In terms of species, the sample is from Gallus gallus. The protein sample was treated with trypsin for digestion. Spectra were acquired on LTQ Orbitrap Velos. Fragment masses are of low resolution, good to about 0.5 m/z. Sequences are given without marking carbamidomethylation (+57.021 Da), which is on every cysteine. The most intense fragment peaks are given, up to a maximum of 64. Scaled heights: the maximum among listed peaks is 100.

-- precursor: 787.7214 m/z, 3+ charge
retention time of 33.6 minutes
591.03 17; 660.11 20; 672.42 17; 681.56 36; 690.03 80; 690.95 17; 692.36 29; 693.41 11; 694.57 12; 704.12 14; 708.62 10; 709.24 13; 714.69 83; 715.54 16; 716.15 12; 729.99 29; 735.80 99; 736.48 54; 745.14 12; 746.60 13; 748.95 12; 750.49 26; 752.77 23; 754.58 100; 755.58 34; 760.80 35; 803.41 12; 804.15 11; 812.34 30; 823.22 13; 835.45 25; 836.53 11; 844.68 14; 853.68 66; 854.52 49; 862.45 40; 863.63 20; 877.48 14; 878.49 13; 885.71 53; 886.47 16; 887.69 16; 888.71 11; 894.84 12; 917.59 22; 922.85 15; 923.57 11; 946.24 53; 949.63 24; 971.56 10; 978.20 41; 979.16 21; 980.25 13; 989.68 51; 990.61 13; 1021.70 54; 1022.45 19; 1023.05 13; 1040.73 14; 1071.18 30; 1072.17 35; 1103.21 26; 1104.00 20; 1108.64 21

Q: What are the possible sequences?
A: GVYSGKM[+15.9949]DENRFVAVTSTNAAK
Reliability: 99%

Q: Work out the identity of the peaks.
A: y13 2+ 690.03, y7 692.36, y7 iso1 693.41, y20 3+ 735.80, b13 2+ 750.49, y14 2+ 754.58, b15 2+ 835.45, y9 862.45, y9 iso1 863.63, y16 2+ 885.71, y17 2+ 949.63, y18 2+ 978.20, y19 2+ 1021.70, y20 2+ 1103.21, y11 1108.64

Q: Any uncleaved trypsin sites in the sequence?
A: Yes, 2; the enzyme did not cut after K6 and R11.

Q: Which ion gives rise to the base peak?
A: The signal at m/z 754.58 corresponds to y14 2+, namely the last 14 residues (ENRFVAVTSTNAAK), charge 2+.

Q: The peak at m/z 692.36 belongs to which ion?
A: At m/z 692.36: y7, corresponding to the last 7 residues (TSTNAAK), charge 1+.